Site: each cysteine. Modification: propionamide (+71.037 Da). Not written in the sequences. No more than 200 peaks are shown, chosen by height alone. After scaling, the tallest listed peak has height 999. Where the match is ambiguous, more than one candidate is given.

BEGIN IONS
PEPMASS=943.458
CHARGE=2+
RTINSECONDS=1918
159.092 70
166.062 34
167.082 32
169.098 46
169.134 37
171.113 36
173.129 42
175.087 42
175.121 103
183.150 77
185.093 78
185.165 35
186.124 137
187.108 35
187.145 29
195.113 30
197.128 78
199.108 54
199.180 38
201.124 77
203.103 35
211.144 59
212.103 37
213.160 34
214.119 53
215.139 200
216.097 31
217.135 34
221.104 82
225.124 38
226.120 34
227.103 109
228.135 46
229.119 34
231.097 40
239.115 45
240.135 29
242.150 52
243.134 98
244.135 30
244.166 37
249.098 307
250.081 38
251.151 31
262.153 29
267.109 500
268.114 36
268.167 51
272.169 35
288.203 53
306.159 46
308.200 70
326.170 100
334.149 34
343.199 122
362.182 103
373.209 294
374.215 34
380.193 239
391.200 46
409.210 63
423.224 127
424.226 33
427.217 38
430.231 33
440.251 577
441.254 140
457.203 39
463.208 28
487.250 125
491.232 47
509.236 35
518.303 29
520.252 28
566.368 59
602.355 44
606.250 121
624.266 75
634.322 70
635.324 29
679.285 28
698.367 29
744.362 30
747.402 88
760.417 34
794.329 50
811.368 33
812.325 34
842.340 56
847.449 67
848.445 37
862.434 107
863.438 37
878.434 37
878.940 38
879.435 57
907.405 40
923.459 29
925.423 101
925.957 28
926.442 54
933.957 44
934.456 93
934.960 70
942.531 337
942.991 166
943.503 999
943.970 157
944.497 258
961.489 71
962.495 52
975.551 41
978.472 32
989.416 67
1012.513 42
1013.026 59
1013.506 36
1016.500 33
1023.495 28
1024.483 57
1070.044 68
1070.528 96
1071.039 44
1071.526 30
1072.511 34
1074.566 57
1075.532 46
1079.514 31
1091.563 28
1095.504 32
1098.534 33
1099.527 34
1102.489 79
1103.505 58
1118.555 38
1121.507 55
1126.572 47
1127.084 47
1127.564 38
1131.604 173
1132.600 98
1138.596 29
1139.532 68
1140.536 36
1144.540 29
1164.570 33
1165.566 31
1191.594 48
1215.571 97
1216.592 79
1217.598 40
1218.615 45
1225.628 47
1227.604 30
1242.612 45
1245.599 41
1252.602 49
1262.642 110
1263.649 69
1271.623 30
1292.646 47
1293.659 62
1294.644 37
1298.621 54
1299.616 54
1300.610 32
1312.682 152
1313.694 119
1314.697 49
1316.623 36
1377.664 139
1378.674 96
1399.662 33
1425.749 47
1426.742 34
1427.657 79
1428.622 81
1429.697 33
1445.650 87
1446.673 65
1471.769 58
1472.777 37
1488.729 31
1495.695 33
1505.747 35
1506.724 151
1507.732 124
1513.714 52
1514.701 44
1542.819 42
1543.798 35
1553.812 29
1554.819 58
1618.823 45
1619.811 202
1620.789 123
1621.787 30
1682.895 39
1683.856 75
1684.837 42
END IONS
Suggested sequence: EHLQ[Deamidated]DMGLVDLFNPEK
Probability correct: 0.90
PTMs: deamidation on Q4
Molecular formula: C83H128N20O28S
Theoretical neutral mass: 1884.8928 Da
Matched intensity: 30%
Bonds covered: 12 of 15
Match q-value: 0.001
Fragment annotation:
  373.209 y3
  487.250 y4
  634.322 y5
  747.402 y6
  862.434 y7
  961.489 y8
  1074.566 y9
  1131.604 y10
  1262.642 y11
  1377.664 y12
  1506.724 y13
  1619.811 y14
  267.109 b2
  380.193 b3
  509.236 b4
  624.266 b5
  812.325 b7
  925.423 b8
  463.208 b8^2+
  1024.483 b9
  1252.602 b11
  1399.662 b12
  1513.714 b13
  1245.599 y11-17
  1488.729 y13-18
  249.098 b2-18
  362.182 b3-18
  491.232 b4-18
  606.250 b5-18
  794.329 b7-18
  907.405 b8-18
  1121.507 b10-18
  1495.695 b13-18
  239.115 a2
  934.456 p-18^2+
  268.114 b2 13C
  374.215 y3 13C
  635.324 y5 13C
  863.438 y7 13C
  934.960 p-18^2+ 13C
  962.495 y8 13C
  1132.600 y10 13C
  1263.649 y11 13C
  1378.674 y12 13C
  1507.732 y13 13C

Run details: The proteins were cleaved with trypsin. Mass spectrometer Orbitrap Exploris 240, fragmentation HCD.